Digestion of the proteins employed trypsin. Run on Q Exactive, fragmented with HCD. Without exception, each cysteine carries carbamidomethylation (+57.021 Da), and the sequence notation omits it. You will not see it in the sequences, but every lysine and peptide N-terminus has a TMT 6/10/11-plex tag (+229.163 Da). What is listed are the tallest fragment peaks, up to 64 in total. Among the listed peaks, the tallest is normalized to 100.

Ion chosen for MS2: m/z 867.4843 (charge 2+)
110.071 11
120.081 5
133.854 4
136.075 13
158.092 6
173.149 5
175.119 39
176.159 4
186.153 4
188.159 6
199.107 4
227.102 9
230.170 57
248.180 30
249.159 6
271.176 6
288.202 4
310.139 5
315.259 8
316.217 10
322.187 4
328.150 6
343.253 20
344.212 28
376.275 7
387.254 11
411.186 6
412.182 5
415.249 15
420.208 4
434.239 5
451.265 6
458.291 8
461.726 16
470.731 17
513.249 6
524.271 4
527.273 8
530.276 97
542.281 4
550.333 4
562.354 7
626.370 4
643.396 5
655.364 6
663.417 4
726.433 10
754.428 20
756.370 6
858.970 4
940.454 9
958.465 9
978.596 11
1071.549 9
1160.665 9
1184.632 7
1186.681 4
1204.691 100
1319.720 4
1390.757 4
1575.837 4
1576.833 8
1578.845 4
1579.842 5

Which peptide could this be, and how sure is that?
NADPETTLLVYLR
Certainty: 99%

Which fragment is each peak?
{"1204.69": "y10", "530.28": "b3", "230.17": "tag ion", "175.12": "y1", "344.21": "b1", "415.25": "b2", "136.08": "imm. Y", "387.25": "a2", "978.60": "y8", "316.22": "a1", "227.10": "internal PE", "958.47": "b7", "940.45": "b7-18", "1071.55": "b8", "1184.63": "b9", "756.37": "b5", "271.18": "y2-17", "451.27": "y3", "158.09": "y1-17", "655.36": "internal PETTLL", "513.25": "b3-17", "328.15": "internal PET", "310.14": "internal PET-18", "434.24": "y3-17", "288.20": "y2", "542.28": "internal PETTL", "1319.72": "y11", "199.11": "internal PE-28", "858.97": "precursor-17^2", "1186.68": "y10-18", "550.33": "y4", "1390.76": "y12", "663.42": "y5"}

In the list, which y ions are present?
y1, y2, y3, y4, y5, y8, y10, y11 and y12.

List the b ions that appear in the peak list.
b1, b2, b3, b5, b7, b8 and b9.